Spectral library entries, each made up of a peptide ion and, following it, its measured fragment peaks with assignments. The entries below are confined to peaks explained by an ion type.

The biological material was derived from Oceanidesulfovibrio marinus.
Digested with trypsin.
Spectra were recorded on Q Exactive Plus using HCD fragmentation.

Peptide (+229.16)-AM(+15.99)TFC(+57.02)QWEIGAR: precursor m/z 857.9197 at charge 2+
158.092:1 [y1-NH3]
159.092:3 [immonium W]
175.119:6 [y1]
230.170:8 [intact tag]
273.212:4 [a1]
286.151:3 [y3-NH3]
301.207:6 [b1]
303.177:2 [y3]
384.244:1 [b2-CH4SO]
399.235:1 [y4-NH3]
416.261:6 [y4]
448.241:1 [b2]
632.362:1 [b4-CH4SO]
731.384:1 [y6]
825.917:100 [parent-CH4SO(2+)]
848.906:1 [parent-H2O(2+)]
920.449:1 [b6-CH4SO]
984.450:1 [b6]
1019.474:1 [y8]
1166.542:3 [y9]
1235.570:2 [b8-CH4SO]
1267.588:2 [y10]
1299.566:1 [b8]
1350.628:2 [y11-CH4SO]
P(correct): 99%